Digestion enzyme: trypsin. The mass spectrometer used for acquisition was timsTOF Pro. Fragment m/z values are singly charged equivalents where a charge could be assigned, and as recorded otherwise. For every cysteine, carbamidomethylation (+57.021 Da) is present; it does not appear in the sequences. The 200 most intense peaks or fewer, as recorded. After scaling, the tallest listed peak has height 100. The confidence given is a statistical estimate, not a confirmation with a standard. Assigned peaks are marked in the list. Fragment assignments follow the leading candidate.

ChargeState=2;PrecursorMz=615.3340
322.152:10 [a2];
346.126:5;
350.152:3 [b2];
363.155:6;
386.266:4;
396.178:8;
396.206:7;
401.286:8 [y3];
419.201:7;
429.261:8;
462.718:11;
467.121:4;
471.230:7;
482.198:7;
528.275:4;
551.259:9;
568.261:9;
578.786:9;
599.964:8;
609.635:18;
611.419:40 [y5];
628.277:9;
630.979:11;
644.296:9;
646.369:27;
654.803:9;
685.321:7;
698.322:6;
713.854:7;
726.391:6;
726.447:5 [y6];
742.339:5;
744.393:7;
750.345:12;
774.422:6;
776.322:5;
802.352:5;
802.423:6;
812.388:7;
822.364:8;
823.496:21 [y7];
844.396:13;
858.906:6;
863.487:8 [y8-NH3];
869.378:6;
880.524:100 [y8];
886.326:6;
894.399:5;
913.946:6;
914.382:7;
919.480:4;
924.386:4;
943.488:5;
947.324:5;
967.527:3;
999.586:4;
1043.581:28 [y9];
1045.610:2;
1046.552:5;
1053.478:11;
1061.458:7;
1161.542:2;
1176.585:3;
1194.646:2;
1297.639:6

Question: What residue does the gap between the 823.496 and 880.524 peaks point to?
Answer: A residue mass of 57.021, that of glycine (G), matches the observed gap of 57.028.

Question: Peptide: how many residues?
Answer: 10 residues long.

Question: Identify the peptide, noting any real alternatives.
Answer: WYGPDPILIR
Confidence: very high
Alternative assignments: none found

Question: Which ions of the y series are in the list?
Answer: y3, y5, y6, y7, y8 and y9.

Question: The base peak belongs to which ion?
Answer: At m/z 880.524 the ion is y8, which denotes the last 8 residues (GPDPILIR), charge 1+.